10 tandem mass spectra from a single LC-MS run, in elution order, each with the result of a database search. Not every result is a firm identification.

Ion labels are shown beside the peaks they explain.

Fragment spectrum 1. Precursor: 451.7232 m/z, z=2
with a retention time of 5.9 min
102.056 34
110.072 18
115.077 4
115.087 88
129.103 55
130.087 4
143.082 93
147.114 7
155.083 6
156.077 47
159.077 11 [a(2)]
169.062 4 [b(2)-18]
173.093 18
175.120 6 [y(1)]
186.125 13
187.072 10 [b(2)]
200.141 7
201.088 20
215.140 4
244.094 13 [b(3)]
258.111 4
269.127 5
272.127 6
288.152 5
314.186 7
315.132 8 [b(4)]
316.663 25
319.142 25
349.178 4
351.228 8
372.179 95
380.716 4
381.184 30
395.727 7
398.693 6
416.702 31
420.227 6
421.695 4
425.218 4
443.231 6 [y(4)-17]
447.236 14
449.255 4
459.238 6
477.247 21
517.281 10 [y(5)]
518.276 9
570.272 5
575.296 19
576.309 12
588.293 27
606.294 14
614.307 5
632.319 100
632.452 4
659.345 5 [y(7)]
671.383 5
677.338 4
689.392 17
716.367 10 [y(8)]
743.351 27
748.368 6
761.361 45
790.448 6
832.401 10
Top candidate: DAGAAGDVAR
Probability: 90%
Not ruled out: nothing close
PTMs: none
Mass error: +7.2 ppm
Bonds covered: 5 of 9
Organism: Acididesulfobacillus acetoxydans
Observed mass: 901.432 Da

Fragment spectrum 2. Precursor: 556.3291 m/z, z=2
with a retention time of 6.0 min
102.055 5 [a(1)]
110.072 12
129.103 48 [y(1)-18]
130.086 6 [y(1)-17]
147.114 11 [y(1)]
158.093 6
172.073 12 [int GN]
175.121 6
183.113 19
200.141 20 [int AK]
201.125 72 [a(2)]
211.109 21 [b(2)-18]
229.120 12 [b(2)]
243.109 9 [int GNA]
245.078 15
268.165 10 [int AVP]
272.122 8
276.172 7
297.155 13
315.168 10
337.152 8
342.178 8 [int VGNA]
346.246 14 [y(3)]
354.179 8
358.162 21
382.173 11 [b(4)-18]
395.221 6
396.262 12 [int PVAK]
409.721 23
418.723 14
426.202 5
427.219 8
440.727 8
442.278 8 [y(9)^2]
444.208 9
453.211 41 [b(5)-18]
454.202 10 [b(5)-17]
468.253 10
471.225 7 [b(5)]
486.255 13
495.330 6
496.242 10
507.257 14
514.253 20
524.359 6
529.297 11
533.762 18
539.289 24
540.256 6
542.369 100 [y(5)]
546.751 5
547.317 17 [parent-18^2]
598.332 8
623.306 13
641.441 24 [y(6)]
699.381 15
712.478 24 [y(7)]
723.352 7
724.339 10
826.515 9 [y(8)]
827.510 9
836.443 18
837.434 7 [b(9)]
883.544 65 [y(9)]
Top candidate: EVGNAVPVAKK
Probability: 99%
Not ruled out: nothing close
PTMs: none
Mass error: +3.5 ppm
Bonds covered: 8 of 10
Observed mass: 1110.644 Da

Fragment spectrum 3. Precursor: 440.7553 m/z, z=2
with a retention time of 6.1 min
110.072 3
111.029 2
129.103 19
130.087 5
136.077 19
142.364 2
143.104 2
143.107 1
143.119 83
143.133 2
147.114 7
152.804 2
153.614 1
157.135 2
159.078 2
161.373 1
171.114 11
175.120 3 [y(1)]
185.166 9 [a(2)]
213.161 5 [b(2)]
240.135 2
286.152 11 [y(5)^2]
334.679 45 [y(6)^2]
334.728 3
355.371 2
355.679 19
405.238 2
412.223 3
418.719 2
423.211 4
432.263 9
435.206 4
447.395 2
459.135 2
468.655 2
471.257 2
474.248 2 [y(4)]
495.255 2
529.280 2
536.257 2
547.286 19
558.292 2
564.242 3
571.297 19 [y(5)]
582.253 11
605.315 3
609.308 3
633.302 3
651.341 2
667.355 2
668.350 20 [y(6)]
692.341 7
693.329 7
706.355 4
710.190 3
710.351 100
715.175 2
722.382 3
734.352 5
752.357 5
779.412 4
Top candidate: IVPPANNR
Probability: 90%
Not ruled out: nothing close
PTMs: none
Mass error: +3.9 ppm
Bonds covered: 4 of 7
Organism: Acididesulfobacillus acetoxydans
Observed mass: 879.496 Da

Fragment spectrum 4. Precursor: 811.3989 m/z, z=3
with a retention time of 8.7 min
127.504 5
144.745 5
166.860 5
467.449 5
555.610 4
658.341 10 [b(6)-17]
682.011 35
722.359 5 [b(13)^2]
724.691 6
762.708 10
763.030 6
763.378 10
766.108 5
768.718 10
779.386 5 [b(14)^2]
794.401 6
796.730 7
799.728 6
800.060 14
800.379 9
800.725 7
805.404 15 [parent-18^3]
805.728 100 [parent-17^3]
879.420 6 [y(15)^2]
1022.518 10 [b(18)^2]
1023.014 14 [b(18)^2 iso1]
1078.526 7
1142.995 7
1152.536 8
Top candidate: ISGFNRPGERAEENRKSDQNQ
Probability: 60%
Not ruled out: nothing close
Observed mass: 2431.175 Da

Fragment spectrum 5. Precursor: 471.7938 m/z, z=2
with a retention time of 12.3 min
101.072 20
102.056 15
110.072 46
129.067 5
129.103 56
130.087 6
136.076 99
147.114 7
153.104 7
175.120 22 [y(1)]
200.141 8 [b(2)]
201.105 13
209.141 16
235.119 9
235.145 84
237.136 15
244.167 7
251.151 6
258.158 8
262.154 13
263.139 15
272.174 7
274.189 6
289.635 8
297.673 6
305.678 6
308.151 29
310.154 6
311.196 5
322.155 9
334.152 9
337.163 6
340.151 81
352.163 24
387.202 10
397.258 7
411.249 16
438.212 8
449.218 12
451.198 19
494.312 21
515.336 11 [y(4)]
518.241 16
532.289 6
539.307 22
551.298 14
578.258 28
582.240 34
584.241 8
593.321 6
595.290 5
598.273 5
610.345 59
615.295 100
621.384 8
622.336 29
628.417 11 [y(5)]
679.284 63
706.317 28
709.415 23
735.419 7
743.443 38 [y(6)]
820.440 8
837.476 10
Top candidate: AKDLLLNR
Probability: 90%
Not ruled out: nothing close
PTMs: none
Mass error: +7.7 ppm
Bonds covered: 4 of 7
Organism: Acididesulfobacillus acetoxydans
Observed mass: 941.573 Da
Further peaks fit a co-eluting peptide: HVDPEQVAQHVR/3 at m/z 472.25, with 237.14 b(2) | 274.19 y(2) | 352.16 b(3) | 411.25 y(3) | 449.22 b(4) | 539.31 y(4) | 578.26 b(5) | 610.35 y(5) | 706.32 b(6) | 709.42 y(6) | 837.48 y(7)

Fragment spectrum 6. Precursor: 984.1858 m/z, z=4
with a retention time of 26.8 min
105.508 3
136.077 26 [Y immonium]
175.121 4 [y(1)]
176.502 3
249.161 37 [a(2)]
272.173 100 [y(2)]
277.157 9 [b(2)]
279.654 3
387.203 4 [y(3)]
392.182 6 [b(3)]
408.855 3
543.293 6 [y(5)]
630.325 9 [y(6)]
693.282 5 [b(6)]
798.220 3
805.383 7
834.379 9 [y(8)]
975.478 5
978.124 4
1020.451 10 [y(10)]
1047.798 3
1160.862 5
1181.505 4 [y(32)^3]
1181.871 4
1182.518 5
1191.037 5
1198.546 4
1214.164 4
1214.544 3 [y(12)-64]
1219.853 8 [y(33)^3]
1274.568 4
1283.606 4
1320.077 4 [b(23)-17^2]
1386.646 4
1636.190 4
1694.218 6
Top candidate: LYDGEDVEGFNQKDLKDLM(ox)QEGDEEGEGM(ox)SGVDPR
Probability: 90%
Not ruled out: nothing close
PTMs: oxidation on M19 and oxidation on M29
Mass error: +7.6 ppm
Bonds covered: 10 of 34
Organism: Acididesulfobacillus acetoxydans
Observed mass: 3932.714 Da

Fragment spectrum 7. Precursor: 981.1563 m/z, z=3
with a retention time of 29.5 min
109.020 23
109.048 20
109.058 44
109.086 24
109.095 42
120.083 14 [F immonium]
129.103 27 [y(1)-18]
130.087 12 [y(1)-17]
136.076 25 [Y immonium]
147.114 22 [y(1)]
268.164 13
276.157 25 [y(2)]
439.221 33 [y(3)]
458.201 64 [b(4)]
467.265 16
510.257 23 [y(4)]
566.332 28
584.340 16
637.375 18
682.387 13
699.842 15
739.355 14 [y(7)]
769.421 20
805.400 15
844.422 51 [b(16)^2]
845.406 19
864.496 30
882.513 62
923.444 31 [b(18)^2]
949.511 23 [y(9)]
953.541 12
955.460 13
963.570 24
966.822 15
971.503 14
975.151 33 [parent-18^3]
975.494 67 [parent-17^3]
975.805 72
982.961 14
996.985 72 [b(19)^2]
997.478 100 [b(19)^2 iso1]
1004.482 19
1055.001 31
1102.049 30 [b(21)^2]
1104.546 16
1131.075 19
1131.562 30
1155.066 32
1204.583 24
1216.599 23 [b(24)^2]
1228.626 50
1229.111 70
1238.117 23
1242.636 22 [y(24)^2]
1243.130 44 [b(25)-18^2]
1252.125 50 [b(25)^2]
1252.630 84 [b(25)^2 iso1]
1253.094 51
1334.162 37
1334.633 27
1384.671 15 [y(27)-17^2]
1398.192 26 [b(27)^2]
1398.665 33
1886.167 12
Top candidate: REGDALPVSAFSGREDGTFPLGTAAYEK
Probability: 90%
Not ruled out: nothing close
PTMs: none
Mass error: +7.4 ppm
Bonds covered: 9 of 27
Organism: Acididesulfobacillus acetoxydans
Observed mass: 2940.447 Da

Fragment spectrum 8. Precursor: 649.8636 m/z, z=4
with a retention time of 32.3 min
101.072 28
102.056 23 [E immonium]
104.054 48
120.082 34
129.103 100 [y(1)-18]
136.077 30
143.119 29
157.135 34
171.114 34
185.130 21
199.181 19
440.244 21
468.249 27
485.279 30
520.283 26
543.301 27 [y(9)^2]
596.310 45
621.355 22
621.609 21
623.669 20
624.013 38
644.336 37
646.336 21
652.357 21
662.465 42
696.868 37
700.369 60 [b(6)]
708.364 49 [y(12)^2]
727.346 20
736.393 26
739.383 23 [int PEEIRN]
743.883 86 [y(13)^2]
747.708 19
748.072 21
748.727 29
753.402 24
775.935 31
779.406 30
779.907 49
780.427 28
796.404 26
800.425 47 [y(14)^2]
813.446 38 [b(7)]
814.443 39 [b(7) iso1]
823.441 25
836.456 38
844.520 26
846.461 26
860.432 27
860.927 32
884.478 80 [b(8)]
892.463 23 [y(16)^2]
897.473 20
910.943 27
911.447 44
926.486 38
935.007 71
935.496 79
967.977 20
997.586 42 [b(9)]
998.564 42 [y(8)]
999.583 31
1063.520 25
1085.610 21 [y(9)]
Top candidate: RLEAETLALLANTDSPEEIRNLK
Probability: 90%
Not ruled out: nothing close
PTMs: none
Mass error: +14.8 ppm
Bonds covered: 8 of 22
Organism: Acididesulfobacillus acetoxydans
Observed mass: 2595.425 Da

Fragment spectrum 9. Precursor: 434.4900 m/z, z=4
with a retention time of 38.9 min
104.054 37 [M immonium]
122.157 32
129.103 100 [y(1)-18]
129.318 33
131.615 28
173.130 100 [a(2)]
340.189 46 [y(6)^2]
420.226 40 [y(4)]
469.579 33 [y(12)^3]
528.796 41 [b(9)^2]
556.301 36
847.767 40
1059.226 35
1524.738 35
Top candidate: SLKDRLVEDMKAAMK
Probability: 60%
Not ruled out: nothing close
Observed mass: 1733.931 Da

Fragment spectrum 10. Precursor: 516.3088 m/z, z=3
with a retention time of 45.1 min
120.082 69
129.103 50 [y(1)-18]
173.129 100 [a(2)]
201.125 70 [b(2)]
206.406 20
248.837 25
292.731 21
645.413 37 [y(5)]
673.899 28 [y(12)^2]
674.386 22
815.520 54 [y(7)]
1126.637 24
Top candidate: SLVTSMLAVLTQRK
Probability: 60%
Not ruled out: nothing close
Observed mass: 1545.905 Da

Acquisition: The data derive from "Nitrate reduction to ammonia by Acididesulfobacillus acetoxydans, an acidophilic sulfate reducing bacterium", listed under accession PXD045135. Organism of origin: Acididesulfobacillus acetoxydans. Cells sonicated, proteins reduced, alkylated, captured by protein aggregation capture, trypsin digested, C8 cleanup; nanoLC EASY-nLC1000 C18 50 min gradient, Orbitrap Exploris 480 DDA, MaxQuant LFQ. Conditions of this sample: strain: DSM 29876; material: cells; medium: anoxic basal medium with glycerol and yeast extract; time: mid-exponential phase; treatment: sulfate as electron acceptor (20 mM sulfate). The peptides come from proteins digested with trypsin. The measurements used Orbitrap Exploris 480 as the mass spectrometer and HCD for fragmentation.